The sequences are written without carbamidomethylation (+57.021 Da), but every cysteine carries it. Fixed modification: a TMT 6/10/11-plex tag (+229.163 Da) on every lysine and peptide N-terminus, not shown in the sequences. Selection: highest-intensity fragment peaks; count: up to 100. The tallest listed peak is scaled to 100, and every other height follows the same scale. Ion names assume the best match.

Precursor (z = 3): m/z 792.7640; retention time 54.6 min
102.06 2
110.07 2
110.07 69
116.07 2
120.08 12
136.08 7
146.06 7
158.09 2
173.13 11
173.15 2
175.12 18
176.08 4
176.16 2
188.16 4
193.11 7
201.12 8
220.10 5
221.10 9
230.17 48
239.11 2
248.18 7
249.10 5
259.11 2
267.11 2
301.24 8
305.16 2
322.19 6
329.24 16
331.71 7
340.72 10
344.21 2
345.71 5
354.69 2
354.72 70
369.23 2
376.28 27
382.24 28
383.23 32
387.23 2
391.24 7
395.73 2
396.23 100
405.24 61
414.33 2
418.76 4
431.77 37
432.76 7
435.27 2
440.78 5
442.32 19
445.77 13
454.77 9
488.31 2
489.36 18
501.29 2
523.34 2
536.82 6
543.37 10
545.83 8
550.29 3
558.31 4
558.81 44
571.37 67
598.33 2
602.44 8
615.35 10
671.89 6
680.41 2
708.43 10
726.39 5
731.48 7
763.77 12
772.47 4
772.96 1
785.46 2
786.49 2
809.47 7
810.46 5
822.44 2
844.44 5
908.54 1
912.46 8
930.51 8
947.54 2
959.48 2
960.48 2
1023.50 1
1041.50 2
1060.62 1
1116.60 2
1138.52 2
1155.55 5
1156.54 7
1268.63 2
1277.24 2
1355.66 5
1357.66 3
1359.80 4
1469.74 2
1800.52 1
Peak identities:
- 175.12: y1
- 322.19: y2
- 435.27: y3
- 598.33: y4
- 726.39: y5
- 912.46: y7
- 1041.50: y8
- 1155.55: y9
- 1268.63: y10
- 1355.66: y11
- 329.24: b1
- 442.32: b2
- 571.37: b3
- 708.43: b4
- 354.72: b4²⁺
- 809.47: b5
- 405.24: b5²⁺
- 908.54: b6
- 454.77: b6²⁺
- 158.09: y1-NH3
- 305.16: y2-NH3
- 1138.52: y9-NH3
- 345.71: b4-H2O²⁺
- 396.23: b5-H2O²⁺
- 445.77: b6-H2O²⁺
- 545.83: b8-H2O²⁺
- 301.24: a1
- 414.33: a2
- 543.37: a3
- 173.13: int TV-CO
- 201.12: int TV
- 221.10: int HT-H2O
- 239.11: int HT
- 249.10: int EH-H2O
- 267.11: int EH
- 102.06: imm E
- 110.07: imm H
- 120.08: imm F
- 136.08: imm Y
- 230.17: tag ion
- 1156.54: y9+i
Ranking:
1. VLEHTVISLNEGEQYLFR - 99%
Elemental formula: C105[13C]4H171N26[15N]O32; Calculated mass: 2375.2688 Da; Mass error: +0.6 ppm; Bond coverage: 16 of 17; Organism: Mus musculus; Cleavage: one end was not made by the enzyme; Stretches of unproven order: G12-E13

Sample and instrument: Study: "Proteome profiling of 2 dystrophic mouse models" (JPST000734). Taxon: Mus musculus. The sample: strain: C57BL/6 background; material: tibialis anterior muscle; health: mixed: healthy and Duchenne muscular dystrophy models; multiplexed genotypes: wild type, mdx, mdx52 (3 mice each); fraction: IEF fraction 66. Enzyme used for proteolysis: trypsin. The mass spectrometer used was Q Exactive, with HCD as the fragmentation method.